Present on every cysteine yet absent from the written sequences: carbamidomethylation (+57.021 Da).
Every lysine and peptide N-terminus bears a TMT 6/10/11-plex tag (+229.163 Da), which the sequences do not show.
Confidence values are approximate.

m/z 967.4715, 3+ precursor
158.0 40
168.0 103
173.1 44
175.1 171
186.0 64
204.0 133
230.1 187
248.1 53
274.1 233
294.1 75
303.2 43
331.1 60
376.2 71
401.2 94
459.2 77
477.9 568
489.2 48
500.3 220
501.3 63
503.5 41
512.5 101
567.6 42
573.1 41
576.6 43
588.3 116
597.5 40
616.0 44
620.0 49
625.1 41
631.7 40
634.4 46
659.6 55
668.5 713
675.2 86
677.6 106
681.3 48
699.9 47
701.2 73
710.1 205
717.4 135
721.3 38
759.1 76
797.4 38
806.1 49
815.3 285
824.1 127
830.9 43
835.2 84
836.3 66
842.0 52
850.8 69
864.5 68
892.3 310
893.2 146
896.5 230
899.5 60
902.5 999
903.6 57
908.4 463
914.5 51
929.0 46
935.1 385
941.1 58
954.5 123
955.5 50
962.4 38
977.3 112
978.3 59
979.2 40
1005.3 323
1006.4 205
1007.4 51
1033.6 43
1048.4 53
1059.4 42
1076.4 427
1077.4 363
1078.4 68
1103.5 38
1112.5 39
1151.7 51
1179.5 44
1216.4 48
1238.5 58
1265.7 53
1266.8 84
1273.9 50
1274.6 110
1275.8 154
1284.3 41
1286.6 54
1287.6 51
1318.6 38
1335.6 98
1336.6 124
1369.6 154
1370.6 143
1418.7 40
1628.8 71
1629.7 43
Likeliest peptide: TQESCGIAPLT[Phospho]PSQS[Phospho]PKPEVR
ID confidence: very strong
Calculated monoisotopic mass: 2899.3958 Da | Precursor mass error: -1.1 ppm | Explained intensity: 56% | Cleavages seen: 14 of 20 | Source protein: Heat shock 70 kDa protein 12B (HSPA12B, Q96MM6) | Position in protein: 32-52 | Organism: Homo sapiens | Precursor neutral mass: 2899.393 Da | Order not shown by the fragments: I7-A8, P9-L10, S13-S15, P16-K17, P18-E19
Peaks accounted for:
158.0 → y(1)-NH3
175.1 → y(1)
230.1 → b(2)++
274.1 → y(2)
303.2 → a(1)
331.1 → b(1)
459.2 → b(2)
477.9 → y(6)++
500.3 → y(4)
501.3 → y(4) iso1
512.5 → y(7)-H3PO4++
588.3 → b(3)
668.5 → y(10)-H3PO4++
675.2 → b(4)
710.1 → y(17)-H3PO4+++
717.4 → y(10)++
759.1 → y(11)-H3PO4++
815.3 → y(12)-H3PO4++
835.2 → b(5)
892.3 → b(6)
893.2 → b(6) iso1
899.5 → y(14)-H3PO4++
935.1 → precursor-H3PO4+++
954.5 → y(6)
955.5 → y(6) iso1
977.3 → a(7)
1005.3 → b(7) or y(15)++
1033.6 → y(16)++
1059.4 → b(8)-NH3
1076.4 → b(8)
1077.4 → b(8) iso1
1103.5 → y(7)-H2O
1151.7 → y(8)-H3PO4
1238.5 → y(9)-H3PO4
1286.6 → b(10)
1287.6 → b(10) iso1
1318.6 → y(9)-H2O
1335.6 → y(10)-H3PO4
1336.6 → y(9)
1369.6 → b(11)-H3PO4
1370.6 → b(11)-H3PO4 iso1

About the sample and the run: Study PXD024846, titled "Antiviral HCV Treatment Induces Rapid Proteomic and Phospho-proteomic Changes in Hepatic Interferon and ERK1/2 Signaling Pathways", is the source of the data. Sample origin: Homo sapiens. The study asks how the liver proteome and phosphoproteome change when chronic hepatitis C is treated with direct-acting antivirals. Paired liver biopsies from 8 patients, taken before and immediately after treatment, were TMT-labelled and analysed for global proteins and phosphopeptides. Sample conditions: material: liver biopsy; clinical group: chronic hepatitis C virus infection; treatment: before and after direct-acting antiviral therapy mixed in TMT plex. Instrument used: Orbitrap Fusion. Fragment m/z values are accurate only to about 0.5.